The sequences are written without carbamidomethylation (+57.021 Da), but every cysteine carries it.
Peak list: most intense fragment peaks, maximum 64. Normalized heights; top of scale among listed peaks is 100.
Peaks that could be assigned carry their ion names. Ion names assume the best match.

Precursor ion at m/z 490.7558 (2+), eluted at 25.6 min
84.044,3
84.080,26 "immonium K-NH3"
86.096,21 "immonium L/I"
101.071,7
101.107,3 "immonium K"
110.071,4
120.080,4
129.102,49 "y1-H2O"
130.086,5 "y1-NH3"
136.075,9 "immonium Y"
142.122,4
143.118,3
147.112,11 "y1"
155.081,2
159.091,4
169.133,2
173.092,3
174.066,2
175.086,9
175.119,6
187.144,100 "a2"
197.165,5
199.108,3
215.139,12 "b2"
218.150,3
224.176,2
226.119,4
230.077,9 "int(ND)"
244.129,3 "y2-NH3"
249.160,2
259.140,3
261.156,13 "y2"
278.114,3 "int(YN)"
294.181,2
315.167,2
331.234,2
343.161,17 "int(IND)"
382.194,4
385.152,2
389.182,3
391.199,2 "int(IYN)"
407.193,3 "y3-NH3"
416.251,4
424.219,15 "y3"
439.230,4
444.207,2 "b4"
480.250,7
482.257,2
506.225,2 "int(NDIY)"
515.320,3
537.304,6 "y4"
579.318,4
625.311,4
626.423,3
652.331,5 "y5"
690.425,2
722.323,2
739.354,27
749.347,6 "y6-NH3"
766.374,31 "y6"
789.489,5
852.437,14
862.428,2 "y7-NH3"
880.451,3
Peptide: TINDIYNK 99%
Modifications: none; Formula: C43H69N11O15; Calculated monoisotopic mass: 979.4975 Da; Precursor mass error: -0.4 ppm; Share of listed intensity explained: 67%; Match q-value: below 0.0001; Neutral mass: 979.497 Da; Stretches of unproven order: T1-I2
Apparently also in the isolation window: KINWYTR [z=2] - y1 175.119, y3 439.230, y4 625.311, y5 739.354, y6 852.437

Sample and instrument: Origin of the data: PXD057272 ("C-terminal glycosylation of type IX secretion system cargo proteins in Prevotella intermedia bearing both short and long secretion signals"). Species: Prevotella intermedia ATCC 25611 = DSM 20706. Digestion: trypsin. These spectra were measured on Orbitrap Fusion Lumos.